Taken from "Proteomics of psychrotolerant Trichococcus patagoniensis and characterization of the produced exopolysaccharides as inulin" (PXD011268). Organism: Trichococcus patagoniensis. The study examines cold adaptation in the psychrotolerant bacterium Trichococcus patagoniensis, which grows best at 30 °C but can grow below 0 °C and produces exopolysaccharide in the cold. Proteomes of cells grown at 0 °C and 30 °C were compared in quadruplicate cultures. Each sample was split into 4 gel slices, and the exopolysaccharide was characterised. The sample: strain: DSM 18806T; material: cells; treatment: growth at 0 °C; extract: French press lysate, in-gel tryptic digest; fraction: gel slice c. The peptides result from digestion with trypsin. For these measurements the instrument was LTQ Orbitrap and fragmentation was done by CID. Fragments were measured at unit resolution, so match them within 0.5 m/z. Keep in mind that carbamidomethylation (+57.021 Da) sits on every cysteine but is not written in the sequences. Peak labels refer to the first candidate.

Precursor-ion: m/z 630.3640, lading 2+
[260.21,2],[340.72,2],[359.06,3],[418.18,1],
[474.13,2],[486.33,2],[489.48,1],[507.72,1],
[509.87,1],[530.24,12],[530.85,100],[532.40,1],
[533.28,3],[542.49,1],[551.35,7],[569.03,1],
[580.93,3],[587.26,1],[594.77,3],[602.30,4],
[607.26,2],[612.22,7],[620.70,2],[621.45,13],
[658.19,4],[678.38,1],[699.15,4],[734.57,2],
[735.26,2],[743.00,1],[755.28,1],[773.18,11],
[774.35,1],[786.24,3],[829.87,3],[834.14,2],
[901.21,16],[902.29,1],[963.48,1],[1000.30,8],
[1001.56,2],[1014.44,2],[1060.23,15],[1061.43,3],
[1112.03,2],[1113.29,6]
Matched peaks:
- 474.13: y4
- 551.35: y10 2+
- 594.77: y11 2+
- 602.30: b6
- 621.45: precursor-H2O 2+
- 658.19: y6
- 773.18: y7
- 774.35: y7 13C
- 786.24: b8
- 901.21: b9
- 902.29: b9 13C
- 1000.30: b10
- 1113.29: b11
Sequence: ASSLKDALDVLK
Certainty: 0.99
Lower-ranked matches: none
Modified residues: none
Molecular formula: C55H98N14O19
Mass error: +0.1 ppm
Bonds covered: 8 of 11
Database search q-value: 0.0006
Observed mass: 1258.713 Da